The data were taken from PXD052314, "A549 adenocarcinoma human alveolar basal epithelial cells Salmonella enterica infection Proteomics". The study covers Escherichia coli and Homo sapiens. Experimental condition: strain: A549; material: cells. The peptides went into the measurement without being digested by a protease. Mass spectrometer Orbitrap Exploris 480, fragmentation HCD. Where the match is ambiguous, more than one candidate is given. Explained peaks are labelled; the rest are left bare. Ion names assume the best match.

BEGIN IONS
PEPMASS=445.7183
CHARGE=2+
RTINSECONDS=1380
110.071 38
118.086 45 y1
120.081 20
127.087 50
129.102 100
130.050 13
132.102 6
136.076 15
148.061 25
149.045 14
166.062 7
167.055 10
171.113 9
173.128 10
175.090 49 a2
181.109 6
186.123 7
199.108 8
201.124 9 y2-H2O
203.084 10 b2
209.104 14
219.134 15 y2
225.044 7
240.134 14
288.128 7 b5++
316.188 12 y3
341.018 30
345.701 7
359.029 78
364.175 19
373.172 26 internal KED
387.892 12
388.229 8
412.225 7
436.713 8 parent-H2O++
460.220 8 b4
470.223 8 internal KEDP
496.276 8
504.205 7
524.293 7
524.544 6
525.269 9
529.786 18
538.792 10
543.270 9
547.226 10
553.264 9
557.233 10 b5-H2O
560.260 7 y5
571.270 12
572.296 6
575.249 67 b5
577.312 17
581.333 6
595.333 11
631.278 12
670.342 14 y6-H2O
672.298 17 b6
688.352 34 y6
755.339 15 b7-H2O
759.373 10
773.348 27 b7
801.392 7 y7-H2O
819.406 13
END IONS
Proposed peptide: AMKEDPTV (0.99)
Modifications: none | Chemical formula: C37H63N9O14S | Mass error: +0.6 ppm | Share of listed intensity explained: 36% | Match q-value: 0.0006 | Source protein: Glutathione S-transferase omega-1 (GSTO1, P78417) | Residues: 205-212 | Residues whose order the peaks leave open: A1-M2